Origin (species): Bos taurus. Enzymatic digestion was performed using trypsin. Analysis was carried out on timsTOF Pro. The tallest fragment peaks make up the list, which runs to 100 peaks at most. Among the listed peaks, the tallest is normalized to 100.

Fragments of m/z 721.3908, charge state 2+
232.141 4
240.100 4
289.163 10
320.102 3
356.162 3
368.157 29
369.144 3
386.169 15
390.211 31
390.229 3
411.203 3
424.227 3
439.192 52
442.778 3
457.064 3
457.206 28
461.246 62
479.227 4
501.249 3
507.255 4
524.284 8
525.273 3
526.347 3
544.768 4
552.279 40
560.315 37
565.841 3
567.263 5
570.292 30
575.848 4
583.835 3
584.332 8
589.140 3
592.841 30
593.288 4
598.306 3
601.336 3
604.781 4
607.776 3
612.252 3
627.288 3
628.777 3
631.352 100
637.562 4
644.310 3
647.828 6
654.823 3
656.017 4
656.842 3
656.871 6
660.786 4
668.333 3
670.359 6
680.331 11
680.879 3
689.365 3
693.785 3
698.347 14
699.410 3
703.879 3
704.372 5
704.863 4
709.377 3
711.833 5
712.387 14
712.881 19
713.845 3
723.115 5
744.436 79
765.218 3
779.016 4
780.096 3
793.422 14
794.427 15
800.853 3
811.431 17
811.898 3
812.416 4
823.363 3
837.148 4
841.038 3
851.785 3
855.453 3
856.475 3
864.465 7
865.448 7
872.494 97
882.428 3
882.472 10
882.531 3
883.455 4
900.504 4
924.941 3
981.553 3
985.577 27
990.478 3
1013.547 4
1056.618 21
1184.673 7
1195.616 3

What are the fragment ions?
y7 at 631.35, y9 at 872.49, y8 at 744.44, y5 at 461.25, b4-H2O at 439.19, b5-H2O at 552.28, y6 at 560.32, y4 at 390.21, b5 at 570.29, y12 2+ at 592.84, b3-H2O at 368.16, b4 at 457.21, y10 at 985.58, y11 at 1056.62, prec-NH3 2+ at 712.88, b7 at 811.43, b3 at 386.17, b7-H2O iso1 at 794.43, b7-H2O at 793.42, b6 at 698.35, prec-H2O 2+ at 712.39, b6-H2O at 680.33, y3 at 289.16, b8 at 882.47, y12-NH3 2+ at 584.33, b8-NH3 at 865.45, b8-H2O at 864.47, y12 at 1184.67, y13 2+ at 656.87, y2 at 232.14, b2-H2O at 240.10, y12-H2O 2+ at 583.84, b3-NH3 at 369.14

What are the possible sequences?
{"EQQALQIAVATGGR": "near certain, 99%"}